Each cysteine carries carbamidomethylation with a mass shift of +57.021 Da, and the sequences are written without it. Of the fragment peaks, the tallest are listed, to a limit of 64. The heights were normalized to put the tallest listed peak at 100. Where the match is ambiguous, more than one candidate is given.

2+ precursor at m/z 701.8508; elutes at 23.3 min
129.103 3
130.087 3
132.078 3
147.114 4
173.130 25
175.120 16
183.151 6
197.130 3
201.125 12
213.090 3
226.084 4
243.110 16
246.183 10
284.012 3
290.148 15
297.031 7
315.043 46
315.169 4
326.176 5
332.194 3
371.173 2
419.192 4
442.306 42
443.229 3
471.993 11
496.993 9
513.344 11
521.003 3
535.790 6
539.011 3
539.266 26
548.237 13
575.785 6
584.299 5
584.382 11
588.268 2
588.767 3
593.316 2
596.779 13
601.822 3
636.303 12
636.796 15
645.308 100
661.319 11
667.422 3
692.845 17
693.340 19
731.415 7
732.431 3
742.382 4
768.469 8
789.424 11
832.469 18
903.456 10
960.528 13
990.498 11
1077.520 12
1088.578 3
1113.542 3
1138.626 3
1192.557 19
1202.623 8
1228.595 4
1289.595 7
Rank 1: LPDSSNKIEEDR
Estimated confidence: almost certain
Calculated monoisotopic mass: 1401.6736 Da
Mass error: +9.6 ppm
Cleavages seen: 11 of 11
Protein: Rho GTPase-activating protein 29 (ARHGAP29, Q52LW3)
Identified fragments: 175.12 y1 | 290.15 y2 | 419.19 y3 | 548.24 y4 | 661.32 y5 | 789.42 y6 | 903.46 y7 | 990.50 y8 | 1077.52 y9 | 539.27 y9²⁺ | 1192.56 y10 | 596.78 y10²⁺ | 1289.60 y11 | 645.31 y11²⁺ | 326.18 b3 | 742.38 b7 | 1113.54 b10 | 1228.60 b11 | 443.23 y7-H2O²⁺ | 588.27 y10-NH3²⁺ | 636.30 y11-H2O²⁺ | 636.80 y11-NH3²⁺ | 183.15 a2 | 692.85 p-H2O²⁺ | 693.34 p-NH3²⁺ | 213.09 internal-PD | 588.77 y10-NH3²⁺ M+1

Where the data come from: The sample was sourced from Homo sapiens. Protease: trypsin. The peptide ions were fragmented by HCD.